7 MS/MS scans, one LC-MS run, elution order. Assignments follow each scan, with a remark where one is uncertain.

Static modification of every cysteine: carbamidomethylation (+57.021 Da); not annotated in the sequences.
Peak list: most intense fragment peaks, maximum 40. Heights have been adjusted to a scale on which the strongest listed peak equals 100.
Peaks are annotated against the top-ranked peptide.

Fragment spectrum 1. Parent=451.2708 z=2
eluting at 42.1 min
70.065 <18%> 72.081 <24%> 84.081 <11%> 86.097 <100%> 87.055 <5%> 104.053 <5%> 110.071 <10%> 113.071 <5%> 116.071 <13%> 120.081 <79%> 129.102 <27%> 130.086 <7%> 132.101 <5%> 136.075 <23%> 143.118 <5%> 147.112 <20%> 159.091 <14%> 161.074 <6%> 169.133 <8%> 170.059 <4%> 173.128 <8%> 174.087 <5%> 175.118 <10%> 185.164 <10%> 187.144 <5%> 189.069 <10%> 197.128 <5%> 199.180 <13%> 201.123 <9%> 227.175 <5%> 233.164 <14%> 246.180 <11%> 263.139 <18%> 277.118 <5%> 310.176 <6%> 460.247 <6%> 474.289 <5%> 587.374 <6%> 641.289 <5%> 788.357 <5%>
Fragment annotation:
147.112	y1
246.180	y2
474.289	y4
587.374	y5
129.102	y1-H2O
130.086	y1-NH3
87.055	a1
174.087	a2
72.081	imm V
84.081	imm K-NH3
86.097	imm L/I
Candidates:
  NSLILDVK | more likely than not
Observed mass: 900.527 Da

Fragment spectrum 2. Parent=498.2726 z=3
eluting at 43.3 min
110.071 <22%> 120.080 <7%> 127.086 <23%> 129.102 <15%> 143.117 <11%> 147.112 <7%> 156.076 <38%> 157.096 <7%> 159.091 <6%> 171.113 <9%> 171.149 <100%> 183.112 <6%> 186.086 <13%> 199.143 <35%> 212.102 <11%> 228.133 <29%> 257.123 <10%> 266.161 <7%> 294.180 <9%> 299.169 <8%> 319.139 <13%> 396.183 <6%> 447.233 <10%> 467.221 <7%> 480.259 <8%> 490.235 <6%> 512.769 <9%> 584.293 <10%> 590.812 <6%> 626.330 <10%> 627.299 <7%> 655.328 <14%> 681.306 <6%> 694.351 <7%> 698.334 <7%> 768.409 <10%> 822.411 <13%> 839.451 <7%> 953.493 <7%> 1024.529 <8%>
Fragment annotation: none made
Candidates: unknown
Observed mass: 1491.796 Da

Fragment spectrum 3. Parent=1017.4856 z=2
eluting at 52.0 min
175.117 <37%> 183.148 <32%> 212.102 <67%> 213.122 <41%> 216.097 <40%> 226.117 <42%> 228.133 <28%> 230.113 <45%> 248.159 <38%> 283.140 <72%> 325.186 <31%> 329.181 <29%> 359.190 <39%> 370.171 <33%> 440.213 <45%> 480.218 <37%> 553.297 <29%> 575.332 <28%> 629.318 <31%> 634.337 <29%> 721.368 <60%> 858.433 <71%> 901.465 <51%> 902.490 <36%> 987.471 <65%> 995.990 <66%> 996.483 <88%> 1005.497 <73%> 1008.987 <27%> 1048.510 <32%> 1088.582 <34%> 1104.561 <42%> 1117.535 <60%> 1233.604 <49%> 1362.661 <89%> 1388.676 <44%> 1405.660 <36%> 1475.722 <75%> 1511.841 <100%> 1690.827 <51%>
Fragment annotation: none made
Candidates: not identified
Observed mass: 2032.957 Da

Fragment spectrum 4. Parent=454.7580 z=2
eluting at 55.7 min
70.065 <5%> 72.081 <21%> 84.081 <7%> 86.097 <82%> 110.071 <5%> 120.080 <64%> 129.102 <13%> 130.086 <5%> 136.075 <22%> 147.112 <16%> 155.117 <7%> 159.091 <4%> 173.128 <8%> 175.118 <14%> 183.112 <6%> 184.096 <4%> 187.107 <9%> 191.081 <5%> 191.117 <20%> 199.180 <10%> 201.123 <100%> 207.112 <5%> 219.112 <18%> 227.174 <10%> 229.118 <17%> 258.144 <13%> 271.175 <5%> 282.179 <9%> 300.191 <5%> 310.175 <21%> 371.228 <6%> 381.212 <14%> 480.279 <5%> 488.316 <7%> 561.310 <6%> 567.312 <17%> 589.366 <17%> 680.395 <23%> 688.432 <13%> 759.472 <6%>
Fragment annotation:
147.112	y1
488.316	y4
201.123	b2
129.102	y1-H2O
130.086	y1-NH3
183.112	b2-H2O
173.128	a2
199.180	internal LL-CO
227.174	internal LL
229.118	internal LD
72.081	imm V
84.081	imm K-NH3
86.097	imm L/I
136.075	imm Y
Candidates:
  TVYGLLDK | less likely
  SLIGVEYK | less likely
More than one sequence is compatible with the scan.
Observed mass: 907.501 Da

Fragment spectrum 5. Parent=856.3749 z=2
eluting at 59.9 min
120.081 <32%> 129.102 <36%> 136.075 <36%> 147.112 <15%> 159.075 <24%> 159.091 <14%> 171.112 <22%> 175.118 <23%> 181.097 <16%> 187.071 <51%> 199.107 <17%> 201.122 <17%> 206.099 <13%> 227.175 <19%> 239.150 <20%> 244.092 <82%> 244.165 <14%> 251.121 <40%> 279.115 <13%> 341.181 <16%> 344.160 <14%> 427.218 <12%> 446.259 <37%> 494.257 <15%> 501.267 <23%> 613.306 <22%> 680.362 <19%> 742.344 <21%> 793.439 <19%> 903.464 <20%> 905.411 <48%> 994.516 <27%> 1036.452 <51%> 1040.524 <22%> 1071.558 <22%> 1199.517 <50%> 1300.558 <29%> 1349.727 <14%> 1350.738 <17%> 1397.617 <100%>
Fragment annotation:
175.118	y1
613.306	y4
742.344	y5
905.411	y6
1036.452	y7
1199.517	y8
1300.558	y9
1397.617	y10
187.071	b2
244.092	b3
159.075	a2
171.112	internal PT-CO
181.097	internal PT-H2O
199.107	internal PT
120.081	imm F
136.075	imm Y
Candidates:
  DAGAPTYMYEFQYR | almost certain
Bond coverage: 10 of 13; Observed mass: 1710.735 Da; Residues the ladder does not order: D1-A2, F11-Y13

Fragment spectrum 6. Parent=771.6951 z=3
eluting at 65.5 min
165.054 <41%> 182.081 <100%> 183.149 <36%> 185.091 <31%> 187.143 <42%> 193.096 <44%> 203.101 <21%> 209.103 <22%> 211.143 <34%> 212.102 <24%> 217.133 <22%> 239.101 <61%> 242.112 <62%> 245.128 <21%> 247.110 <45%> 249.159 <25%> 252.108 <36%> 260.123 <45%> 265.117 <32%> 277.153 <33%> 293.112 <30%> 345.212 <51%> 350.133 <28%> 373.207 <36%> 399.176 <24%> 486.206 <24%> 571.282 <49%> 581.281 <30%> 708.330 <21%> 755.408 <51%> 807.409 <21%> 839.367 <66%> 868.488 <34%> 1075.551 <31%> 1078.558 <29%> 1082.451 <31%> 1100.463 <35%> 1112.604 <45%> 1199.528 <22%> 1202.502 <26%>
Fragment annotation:
245.128	y2-NH3
1075.551	y11-H2O
1202.502	b12-NH3
Candidates:
  GLPSPYN(deam)M(ox)SSAPGSRSGSRSGSR selected as M+1 | about even
Observed mass: 2312.063 Da (M+1 peak)

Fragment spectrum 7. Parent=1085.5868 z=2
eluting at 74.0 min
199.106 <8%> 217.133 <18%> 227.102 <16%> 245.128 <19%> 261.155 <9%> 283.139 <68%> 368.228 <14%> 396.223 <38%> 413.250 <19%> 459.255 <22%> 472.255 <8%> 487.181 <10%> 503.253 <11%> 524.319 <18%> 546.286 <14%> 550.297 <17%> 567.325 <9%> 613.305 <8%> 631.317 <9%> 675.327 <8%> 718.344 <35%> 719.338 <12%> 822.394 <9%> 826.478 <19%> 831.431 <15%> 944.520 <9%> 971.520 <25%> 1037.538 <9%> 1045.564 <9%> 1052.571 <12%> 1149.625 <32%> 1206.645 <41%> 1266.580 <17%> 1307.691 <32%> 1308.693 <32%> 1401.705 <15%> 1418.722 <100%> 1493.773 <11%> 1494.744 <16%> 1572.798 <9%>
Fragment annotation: none made
Candidates: no confident match
Observed mass: 2169.159 Da

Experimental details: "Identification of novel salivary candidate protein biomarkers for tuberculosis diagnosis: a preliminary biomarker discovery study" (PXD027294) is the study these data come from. organism=Homo sapiens. Experimental condition: material: saliva. Protease: trypsin. Fragmentation by HCD; spectra measured on Q Exactive.